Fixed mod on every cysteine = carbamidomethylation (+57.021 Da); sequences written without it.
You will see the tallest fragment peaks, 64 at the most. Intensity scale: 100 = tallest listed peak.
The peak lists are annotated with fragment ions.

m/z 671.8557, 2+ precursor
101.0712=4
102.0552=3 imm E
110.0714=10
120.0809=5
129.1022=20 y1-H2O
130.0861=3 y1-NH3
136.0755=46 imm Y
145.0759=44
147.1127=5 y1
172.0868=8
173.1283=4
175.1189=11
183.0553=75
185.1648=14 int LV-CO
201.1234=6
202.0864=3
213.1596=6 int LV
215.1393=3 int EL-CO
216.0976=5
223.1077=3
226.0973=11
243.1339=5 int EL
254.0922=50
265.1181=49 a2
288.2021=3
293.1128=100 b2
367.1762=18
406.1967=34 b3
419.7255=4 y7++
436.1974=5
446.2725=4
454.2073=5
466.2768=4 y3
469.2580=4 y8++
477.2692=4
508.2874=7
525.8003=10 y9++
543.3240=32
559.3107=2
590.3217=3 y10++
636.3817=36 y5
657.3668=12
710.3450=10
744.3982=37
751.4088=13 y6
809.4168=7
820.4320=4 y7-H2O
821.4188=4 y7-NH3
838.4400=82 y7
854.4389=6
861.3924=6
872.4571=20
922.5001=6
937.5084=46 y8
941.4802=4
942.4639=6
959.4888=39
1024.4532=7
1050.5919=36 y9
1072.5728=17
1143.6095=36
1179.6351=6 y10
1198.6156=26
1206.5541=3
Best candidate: YELVSDGLYRK
Est. probability: 0.99
Elemental formula: C61H95N15O19; Calculated mass: 1341.6929 Da; Mass error: +3.0 ppm; Intensity explained: 49%; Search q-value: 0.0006; Precursor neutral mass: 1341.697 Da

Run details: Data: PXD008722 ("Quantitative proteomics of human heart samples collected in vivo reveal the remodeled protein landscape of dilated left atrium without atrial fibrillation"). The origin of the sample is Homo sapiens. Experimental condition: material: right atrium biopsy; clinical group: mitral valve regurgitation; fraction: 1. Enzyme used for proteolysis: trypsin. Acquisition details: instrument Q Exactive, fragmentation HCD.